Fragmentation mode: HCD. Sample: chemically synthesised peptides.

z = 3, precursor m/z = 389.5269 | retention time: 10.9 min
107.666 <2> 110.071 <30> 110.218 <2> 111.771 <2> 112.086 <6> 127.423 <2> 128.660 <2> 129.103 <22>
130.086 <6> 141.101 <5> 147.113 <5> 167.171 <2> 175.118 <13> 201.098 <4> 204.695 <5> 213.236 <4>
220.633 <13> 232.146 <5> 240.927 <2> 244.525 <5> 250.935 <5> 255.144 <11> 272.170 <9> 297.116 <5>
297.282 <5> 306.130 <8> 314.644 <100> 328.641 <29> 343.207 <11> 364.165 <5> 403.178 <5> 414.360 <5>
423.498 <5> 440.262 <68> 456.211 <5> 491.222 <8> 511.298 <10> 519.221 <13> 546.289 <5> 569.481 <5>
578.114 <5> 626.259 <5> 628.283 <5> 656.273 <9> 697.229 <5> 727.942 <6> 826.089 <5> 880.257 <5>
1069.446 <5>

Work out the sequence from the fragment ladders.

Converting the precursor at m/z 389.5269 (3+) to neutral mass gives 1165.559 Da.

Reading from the C-terminal end, the y series starts at water plus a proton (19.018):
y1 175.118: +156.100 = R
y2 272.170: +97.052 = P
y3 343.207: +71.037 = A
y4 440.262: +97.055 = P
y5 511.298: +71.036 = A
Step from the final y ion to the whole peptide (MH+): 655.27 = a stretch of undetermined residues

With a proton (1.007) as the starting point, the b ladder from the N-terminus reads:
b 519.221: +518.214 = a stretch of undetermined residues
b 656.273: +137.052 = H

The steps fix [518.214]HAPAPR, where a mass stands for residues that they leave open.

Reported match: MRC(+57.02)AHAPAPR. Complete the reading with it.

Gap 518.214 -> MRC(+57.02)A (518.209)
Whole peptide: calculated 1165.560 Da, measured 1165.559.

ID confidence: almost certain
Peaks accounted for: 440.262 -> y(4)+ | 110.071 -> Imm-H | 328.641 -> b(5)++ | 175.118 -> y(1)+ | 519.221 -> b(4)+ | 220.633 -> y(4)++ | 343.207 -> y(3)+ | 255.144 -> y(2)-NH3+ | 511.298 -> y(5)+ | 656.273 -> b(5)+ | 272.170 -> y(2)+ | 491.222 -> a(4)+ | 112.086 -> Imm-R-NH3 | 628.283 -> a(5)+ | 364.165 -> b(6)++